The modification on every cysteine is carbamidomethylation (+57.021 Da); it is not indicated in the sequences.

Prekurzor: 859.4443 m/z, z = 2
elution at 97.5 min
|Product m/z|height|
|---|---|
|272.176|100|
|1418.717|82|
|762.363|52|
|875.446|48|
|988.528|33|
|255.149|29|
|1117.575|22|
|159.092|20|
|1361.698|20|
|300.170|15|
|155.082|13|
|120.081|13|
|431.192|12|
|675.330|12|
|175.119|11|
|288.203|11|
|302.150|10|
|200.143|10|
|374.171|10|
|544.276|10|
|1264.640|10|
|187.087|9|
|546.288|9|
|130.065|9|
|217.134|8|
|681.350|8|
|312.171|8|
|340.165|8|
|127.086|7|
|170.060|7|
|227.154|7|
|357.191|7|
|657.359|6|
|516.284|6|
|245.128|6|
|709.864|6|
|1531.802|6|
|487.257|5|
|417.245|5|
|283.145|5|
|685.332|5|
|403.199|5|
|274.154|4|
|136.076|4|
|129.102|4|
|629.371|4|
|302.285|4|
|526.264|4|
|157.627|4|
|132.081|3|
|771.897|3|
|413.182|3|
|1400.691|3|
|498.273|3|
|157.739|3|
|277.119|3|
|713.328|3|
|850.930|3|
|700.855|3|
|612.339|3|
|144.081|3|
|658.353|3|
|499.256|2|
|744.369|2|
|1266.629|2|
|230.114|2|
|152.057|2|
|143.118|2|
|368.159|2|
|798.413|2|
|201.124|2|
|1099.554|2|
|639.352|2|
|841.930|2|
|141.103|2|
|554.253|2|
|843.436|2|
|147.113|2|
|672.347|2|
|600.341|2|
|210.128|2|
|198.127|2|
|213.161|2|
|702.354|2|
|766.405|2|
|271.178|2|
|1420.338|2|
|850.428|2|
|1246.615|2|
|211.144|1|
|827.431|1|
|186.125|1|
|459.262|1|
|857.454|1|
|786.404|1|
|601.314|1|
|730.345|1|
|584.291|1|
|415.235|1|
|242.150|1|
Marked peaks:
- 175.119: y1 +R
- 288.203: y2 +L
- 417.245: y3 +E
- 546.288: y4 +E
- 675.330: y5 +E
- 762.363: y6 +S
- 875.446: y7 +L
- 988.528: y8 +L
- 1117.575: y9 +E
- 1264.640: y10 +F
- 1361.698: y11 +P
- 681.350: y11^2+
- 1418.717: y12 +G
- 709.864: y12^2+
- 1531.802: y13 +I
- 766.405: y13^2+
- 300.170: b2 +WI
- 357.191: b3 +G
- 601.314: b5 +PF
- 843.436: b7 +EL
- 271.178: y2-NH3
- 1099.554: y9-H2O
- 672.347: y11-H2O^2+
- 700.855: y12-H2O^2+
- 272.176: a2
- 850.930: p-NH3^2+
- 127.086: internal GP-CO
- 155.082: internal GP
- 201.124: internal LS
- 217.134: internal PF-CO
- 245.128: internal PF
- 277.119: internal FE
- 302.150: internal GPF
- 374.171: internal PFE
- 415.235: internal IGPF
- 431.192: internal GPFE
- 487.257: internal PFEL
- 600.341: internal PFELL
- 120.081: imm(F)
- 159.092: imm(W)
ID: WIGPFELLSEEELR 99%
Modified residues: none
Precursor error: +1.0 ppm
Share of listed intensity explained: 72%
Bonds covered: 13 of 13
From protein: Uncharacterized protein (Esi_0071_0036, D7G625)
Neutral mass: 1716.874 Da
Residues whose order the peaks leave open: none

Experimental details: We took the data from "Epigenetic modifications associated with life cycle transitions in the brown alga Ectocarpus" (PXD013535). Organism(s): Ectocarpus siliculosus. Conditions of this sample: strain: Ec32; material: histones from isolated nuclei; extract: acid-extracted histones, SDS-PAGE gel band, protease digest. The proteins had been digested by trypsin. The instrument was Q Exactive HF-X, and the fragmentation method was HCD.